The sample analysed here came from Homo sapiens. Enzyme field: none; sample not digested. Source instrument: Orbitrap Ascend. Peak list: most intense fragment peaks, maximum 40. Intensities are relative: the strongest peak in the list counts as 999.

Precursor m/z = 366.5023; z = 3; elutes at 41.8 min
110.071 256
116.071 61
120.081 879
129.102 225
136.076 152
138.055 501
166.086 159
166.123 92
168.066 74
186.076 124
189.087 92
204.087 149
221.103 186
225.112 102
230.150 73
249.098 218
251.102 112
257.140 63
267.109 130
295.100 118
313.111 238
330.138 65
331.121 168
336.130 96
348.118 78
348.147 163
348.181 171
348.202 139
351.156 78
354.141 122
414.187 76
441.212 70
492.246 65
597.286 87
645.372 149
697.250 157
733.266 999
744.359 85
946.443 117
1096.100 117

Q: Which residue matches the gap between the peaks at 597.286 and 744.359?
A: Peak-to-peak difference 147.073; matches phenylalanine (F), residue mass 147.068.

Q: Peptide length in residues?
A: The peptide has 9 residues.

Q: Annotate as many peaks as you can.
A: 166.086 (y1), 597.286 (y5), 744.359 (y6), 441.212 (y7++), 354.141 (b3), 336.130 (b3-H2O), 414.187 (b7-H2O++), 189.087 (a2), 492.246 (internal FTKD), 110.071 (immonium H), 120.081 (immonium F)

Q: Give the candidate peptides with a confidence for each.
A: SEHFTKDSF
Reliability: 0.99

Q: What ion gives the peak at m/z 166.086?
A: That's y1 at m/z 166.086, in other words the last residue (F), charge 1+.

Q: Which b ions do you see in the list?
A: b3.

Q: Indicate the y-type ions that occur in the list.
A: y1, y5, y6 and y7.